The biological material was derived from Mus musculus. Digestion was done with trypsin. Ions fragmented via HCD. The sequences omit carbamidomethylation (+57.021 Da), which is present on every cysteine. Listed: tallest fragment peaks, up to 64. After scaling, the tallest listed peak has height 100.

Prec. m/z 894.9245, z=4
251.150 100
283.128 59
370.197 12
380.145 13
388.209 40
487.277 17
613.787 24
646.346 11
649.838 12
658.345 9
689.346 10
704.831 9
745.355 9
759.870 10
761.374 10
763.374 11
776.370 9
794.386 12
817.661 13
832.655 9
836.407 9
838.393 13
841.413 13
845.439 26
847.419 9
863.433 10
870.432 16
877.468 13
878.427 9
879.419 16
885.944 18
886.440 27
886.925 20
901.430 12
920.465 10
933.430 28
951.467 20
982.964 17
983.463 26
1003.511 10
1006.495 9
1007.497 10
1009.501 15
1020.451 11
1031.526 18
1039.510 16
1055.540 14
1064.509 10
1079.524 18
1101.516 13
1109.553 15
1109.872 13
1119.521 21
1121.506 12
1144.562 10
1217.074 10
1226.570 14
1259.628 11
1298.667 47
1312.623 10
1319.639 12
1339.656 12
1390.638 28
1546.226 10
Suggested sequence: DVMQNHLLQM(ox)LCLVAM(ox)EKPATTGSDDVRDEK
Certainty: 90%
Modifications: oxidation on M10 and oxidation on M16 | Elemental formula: C147H246N42O53S4 | Theoretical neutral mass: 3575.6728 Da | Explained intensity: 29% | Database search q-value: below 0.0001 | Taxon: Mus musculus | Measured neutral mass: 3575.669 Da
Ions assigned: b10²⁺ = 613.787; y5 = 646.346; y14²⁺ = 759.870; y6 = 761.374; b7 = 838.393; b14-H2O²⁺ = 847.419; y17-CH4SO²⁺ = 901.430; y17²⁺ = 933.430; b8 = 951.467; y18²⁺ = 982.964; y18²⁺ isotope = 983.463; y9 = 1020.451; y19²⁺ = 1039.510; b9 = 1079.524; y20²⁺ = 1119.521; y10 = 1121.506; b10 = 1226.570; b11 = 1339.656; y13 = 1390.638